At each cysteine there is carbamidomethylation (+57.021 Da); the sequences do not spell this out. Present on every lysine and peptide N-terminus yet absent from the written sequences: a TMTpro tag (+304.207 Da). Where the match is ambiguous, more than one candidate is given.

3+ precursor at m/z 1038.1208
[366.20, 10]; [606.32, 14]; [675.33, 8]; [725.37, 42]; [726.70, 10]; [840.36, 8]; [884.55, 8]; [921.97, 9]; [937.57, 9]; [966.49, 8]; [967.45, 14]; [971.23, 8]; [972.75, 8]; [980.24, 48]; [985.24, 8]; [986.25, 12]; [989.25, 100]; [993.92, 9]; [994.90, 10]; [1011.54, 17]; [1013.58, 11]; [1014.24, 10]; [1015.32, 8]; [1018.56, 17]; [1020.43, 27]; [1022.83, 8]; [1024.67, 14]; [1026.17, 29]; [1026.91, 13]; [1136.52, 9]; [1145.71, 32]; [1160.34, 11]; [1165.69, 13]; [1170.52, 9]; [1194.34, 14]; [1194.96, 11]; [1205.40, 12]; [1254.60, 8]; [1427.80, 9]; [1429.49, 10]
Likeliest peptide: WDS[+79.9663]YENFNQHHEDSVDGALAHTR (confidence 90%)
PTMs: phosphorylation on S3
Chemical formula: C125[13C]7H188N37[15N]2O47P
Calculated monoisotopic mass: 3111.3433 Da
Error: -0.9 ppm
Explained intensity: 40%
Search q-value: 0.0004
Protein match: Tensin-2 (Tns2, Q8CGB6)
Position in protein: 453-475
Taxon: Mus musculus
Neutral mass: 3111.341 Da
Interpreted peaks: 725.37 is y7; 840.36 is y8; 1024.67 is y18^2; 726.70 is y19^3; 1170.52 is y20^2; 606.32 is b2; 921.97 is b11^2; 986.25 is b12^2; 1194.34 is b16^2; 980.24 is b22^3; 675.33 is b3-98; 937.57 is b12-98^2; 994.90 is b13-98^2; 1145.71 is b16-98^2; 967.45 is y17^2 or b5-98

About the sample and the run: The analysed material came from Mus musculus. Recorded for this sample: strain: Collaborative Cross strains (mixed in multiplex); material: kidney; treatment: fasted 6 hours; extract: Fe-NTA phosphopeptide enrichment; multiplexed samples: male and female mice of 58 Collaborative Cross strains plus pooled reference. Peptides were produced with trypsin as the protease. Fragmentation = CID. Fragment m/z values are accurate only to about 0.5.